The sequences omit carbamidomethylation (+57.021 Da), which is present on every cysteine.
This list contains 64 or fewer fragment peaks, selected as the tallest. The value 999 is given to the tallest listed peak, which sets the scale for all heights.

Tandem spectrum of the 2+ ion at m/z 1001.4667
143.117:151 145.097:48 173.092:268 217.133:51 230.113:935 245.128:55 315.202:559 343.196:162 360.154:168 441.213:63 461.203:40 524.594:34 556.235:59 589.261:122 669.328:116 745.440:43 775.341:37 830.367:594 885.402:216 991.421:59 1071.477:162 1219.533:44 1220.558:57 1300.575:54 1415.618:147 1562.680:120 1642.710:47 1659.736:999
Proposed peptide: TAGIPFDTQWTDLDYMK, probability 99%
Mods: none
Precursor error: -0.1 ppm
Share of listed intensity explained: 93%
Cleavages seen: 11 of 16
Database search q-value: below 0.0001
Precursor neutral mass: 2000.919 Da
Identified fragments:
143.117 151 unassigned
145.097 48 a(2)
173.092 268 b(2)
217.133 51 int(PF-CO)
230.113 935 b(3)
245.128 55 int(PF)
315.202 559 a(4)
343.196 162 b(4)
360.154 168 int(PFD)
441.213 63 y(3)
461.203 40 int(PFDT)
524.594 34 unassigned
556.235 59 y(4)
589.261 122 int(PFDTQ)
669.328 116 y(5)
745.440 43 unassigned
775.341 37 int(PFDTQW)
830.367 594 y(13)++
885.402 216 y(7)
991.421 59 unassigned
1071.477 162 y(8)
1219.533 44 unassigned
1220.558 57 unassigned
1300.575 54 y(10)
1415.618 147 y(11)
1562.680 120 y(12)
1642.710 47 y(13)-NH3
1659.736 999 y(13)

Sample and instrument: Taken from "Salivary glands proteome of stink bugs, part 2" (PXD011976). Organism: Nezara viridula. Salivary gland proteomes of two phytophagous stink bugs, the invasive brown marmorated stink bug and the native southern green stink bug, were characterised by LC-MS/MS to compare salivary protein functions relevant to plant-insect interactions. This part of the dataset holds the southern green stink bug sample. Sample conditions: material: salivary glands; sex and stage: mature female; extract: soluble protein extract, trypsin digest. Protease used: trypsin. Measured on Q Exactive Plus.